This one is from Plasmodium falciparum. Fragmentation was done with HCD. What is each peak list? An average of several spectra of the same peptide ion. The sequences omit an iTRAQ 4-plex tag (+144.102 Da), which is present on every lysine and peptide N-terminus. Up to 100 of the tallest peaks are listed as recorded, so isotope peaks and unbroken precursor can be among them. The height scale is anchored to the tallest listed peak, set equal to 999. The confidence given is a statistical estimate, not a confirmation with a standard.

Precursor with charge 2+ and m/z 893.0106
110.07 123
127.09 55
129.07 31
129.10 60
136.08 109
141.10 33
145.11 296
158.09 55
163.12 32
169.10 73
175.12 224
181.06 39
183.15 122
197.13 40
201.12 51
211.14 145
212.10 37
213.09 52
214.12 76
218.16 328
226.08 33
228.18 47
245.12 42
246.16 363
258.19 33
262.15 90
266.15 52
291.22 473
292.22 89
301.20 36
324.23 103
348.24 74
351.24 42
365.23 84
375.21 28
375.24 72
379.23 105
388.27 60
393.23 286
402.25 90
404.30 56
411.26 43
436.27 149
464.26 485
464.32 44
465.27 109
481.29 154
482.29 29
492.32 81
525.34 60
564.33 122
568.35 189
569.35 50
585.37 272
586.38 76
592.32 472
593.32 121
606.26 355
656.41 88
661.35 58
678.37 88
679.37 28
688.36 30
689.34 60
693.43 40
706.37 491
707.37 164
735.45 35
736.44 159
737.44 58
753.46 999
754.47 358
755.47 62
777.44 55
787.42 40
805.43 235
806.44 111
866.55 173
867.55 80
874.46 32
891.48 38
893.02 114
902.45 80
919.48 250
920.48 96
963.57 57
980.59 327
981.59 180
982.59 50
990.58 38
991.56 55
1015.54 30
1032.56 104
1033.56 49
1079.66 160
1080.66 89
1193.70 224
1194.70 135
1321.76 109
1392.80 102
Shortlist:
- TFAQNVNIPAPLLSR - 0.99
Elemental formula: C78[13C]3H133N22[15N]O22
Share of listed intensity explained: 81%
Backbone bonds with an ion: 13 of 14
Order not fixed by the main ion series: P11-L12
Peak labels:
internal PA-28	141.10
cleaved tag	145.11
y1-17	158.09
internal PA	169.10
y1	175.12
internal IP-28	183.15
internal LS	201.12
internal IP	211.14
internal NV	214.12
a1	218.16
y2-17	245.12
b1	246.16
y2	262.15
internal PAP	266.15
internal PLL	324.23
a2	365.23
b2-18	375.21
y3	375.24
internal IPAP	379.23
b2	393.23
internal PLLS	411.26
a3	436.27
b3	464.26
b3 isotope	465.27
internal PAPLL	492.32
a4	564.33
y5-17	568.35
y5-17 isotope	569.35
y5	585.37
y5 isotope	586.38
b4	592.32
b4 isotope	593.32
y6	656.41
a5	678.37
a5 isotope	679.37
b5-18	688.36
b5-17	689.34
b5	706.37
b5 isotope	707.37
y7-18	735.45
y7-17	736.44
y7-17 isotope	737.44
y7	753.46
y7 isotope	754.47
y7 2nd isotope	755.47
a6	777.44
b6-18	787.42
b6	805.43
b6 isotope	806.44
y8	866.55
y8 isotope	867.55
a7	891.48
parent^2+	893.02
b7-17	902.45
b7	919.48
b7 isotope	920.48
y9-17	963.57
y9	980.59
y9 isotope	981.59
y9 2nd isotope	982.59
b8-17	1015.54
b8	1032.56
b8 isotope	1033.56
y10	1079.66
y10 isotope	1080.66
y11	1193.70
y11 isotope	1194.70
y12	1321.76
y13	1392.80